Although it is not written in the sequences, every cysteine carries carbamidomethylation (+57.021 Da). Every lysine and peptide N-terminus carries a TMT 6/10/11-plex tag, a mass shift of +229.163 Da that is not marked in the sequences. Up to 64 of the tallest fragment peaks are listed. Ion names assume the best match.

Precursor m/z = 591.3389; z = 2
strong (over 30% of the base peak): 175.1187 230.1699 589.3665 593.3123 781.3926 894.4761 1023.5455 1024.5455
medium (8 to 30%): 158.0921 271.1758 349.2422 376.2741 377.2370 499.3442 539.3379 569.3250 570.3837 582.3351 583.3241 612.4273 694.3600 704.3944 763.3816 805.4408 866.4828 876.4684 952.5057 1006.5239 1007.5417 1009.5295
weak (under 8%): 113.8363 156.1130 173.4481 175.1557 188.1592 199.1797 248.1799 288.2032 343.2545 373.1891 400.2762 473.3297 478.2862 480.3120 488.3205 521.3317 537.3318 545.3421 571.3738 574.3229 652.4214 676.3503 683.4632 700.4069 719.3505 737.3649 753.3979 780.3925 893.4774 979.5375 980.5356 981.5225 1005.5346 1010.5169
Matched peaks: y1 +R 175.12 | y2 +I 288.20 | y4 +SL 488.32 | y5 +T 589.37 | y6 +D 704.39 | y7 +T 805.44 | b1 +F 377.24 | b2 +T 478.29 | b3 +D 593.31 | b4 +T 694.36 | b5 +S 781.39 | b6 +L 894.48 | y1-NH3 158.09 | y2-NH3 271.18 | b4-H2O 676.35 | b5-H2O 763.38 | b6-H2O 876.47 | a1 349.24 | a5 753.40 | a6 866.48 | precursor-H2O²⁺ 582.34 | cleaved tag 230.17
Peptide candidates:
  FTDTSLIR - 99%
Mods: only the fixed ones
Monoisotopic mass: 1180.6655 Da
Precursor error: -1.9 ppm
Explained intensity: 58%
Bond coverage: 7 of 7
Order not fixed by the main ion series: none

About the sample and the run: Source organism: Arabidopsis thaliana. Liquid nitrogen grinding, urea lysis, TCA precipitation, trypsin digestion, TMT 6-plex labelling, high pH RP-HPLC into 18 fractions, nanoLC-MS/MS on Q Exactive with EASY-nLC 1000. The sample: material: seedling. Cleavage enzyme: trypsin. Acquired on Q Exactive with HCD.